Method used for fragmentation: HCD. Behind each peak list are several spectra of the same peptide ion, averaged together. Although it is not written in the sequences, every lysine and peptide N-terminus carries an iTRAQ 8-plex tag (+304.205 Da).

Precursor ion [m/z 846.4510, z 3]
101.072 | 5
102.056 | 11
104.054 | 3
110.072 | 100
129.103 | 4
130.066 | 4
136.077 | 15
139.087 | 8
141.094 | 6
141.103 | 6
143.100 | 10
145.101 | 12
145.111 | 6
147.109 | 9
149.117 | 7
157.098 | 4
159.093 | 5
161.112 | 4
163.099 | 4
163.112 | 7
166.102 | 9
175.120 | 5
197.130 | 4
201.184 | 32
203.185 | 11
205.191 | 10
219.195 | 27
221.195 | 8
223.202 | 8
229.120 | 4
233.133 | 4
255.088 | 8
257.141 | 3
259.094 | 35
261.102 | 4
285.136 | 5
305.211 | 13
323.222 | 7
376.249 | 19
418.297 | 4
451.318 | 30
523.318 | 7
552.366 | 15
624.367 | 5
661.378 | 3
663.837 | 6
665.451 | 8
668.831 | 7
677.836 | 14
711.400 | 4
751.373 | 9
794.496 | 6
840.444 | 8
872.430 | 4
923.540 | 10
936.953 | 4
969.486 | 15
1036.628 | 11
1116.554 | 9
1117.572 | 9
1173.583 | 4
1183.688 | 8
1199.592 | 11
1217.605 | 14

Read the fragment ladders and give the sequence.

The precursor ion (m/z 846.4510, charge 3+) has a neutral mass of 2536.331 Da.

Stepping through the y ions from the C-terminus, beginning from water plus a proton (19.018):
y1 451.318: +432.300 = K(+304.21)
y2 552.366: +101.048 = T
y3 665.451: +113.085 = L/I
y4 794.496: +129.045 = E
y5 923.540: +129.044 = E
y6 1036.628: +113.088 = L/I
y7 1183.688: +147.060 = F
Remaining mass between the last y ion and MH+: 1353.65 = residues left unassigned

In the b series, reading runs from the N-terminus and begins at a proton (1.007):
b1 376.249: +375.242 = A with the terminal +304.21
b2 523.318: +147.069 = F
b3 624.367: +101.049 = T
b4 711.400: +87.033 = S
b5 840.444: +129.044 = E
b6 969.486: +129.042 = E
b7 1116.554: +147.068 = F
b8 1217.605: +101.051 = T

b 1217.605 plus y 1183.688 differs from the neutral mass plus two protons by 137.05 = H

The matched sequence, AFTSEEFTHFLEELTK, has a theoretical mass of 2536.331 Da. The steps do not tell L from I, so the letters chosen there are not shown by the ladders.

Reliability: confident
Matched peaks:
451.32 → y1
552.37 → y2
665.45 → y3
794.50 → y4
923.54 → y5
1036.63 → y6
1183.69 → y7
376.25 → b1
523.32 → b2
624.37 → b3
711.40 → b4
840.44 → b5
969.49 → b6
1116.55 → b7
1217.61 → b8
677.84 → b9(2+)
751.37 → b10(2+)
872.43 → b12(2+)
936.95 → b13(2+)
1199.59 → b8-H2O
668.83 → b9-H2O(2+)
257.14 → int HF-CO
259.09 → int EE
285.14 → int HF
102.06 → imm E
110.07 → imm H
305.21 → tag ion
1117.57 → b7+i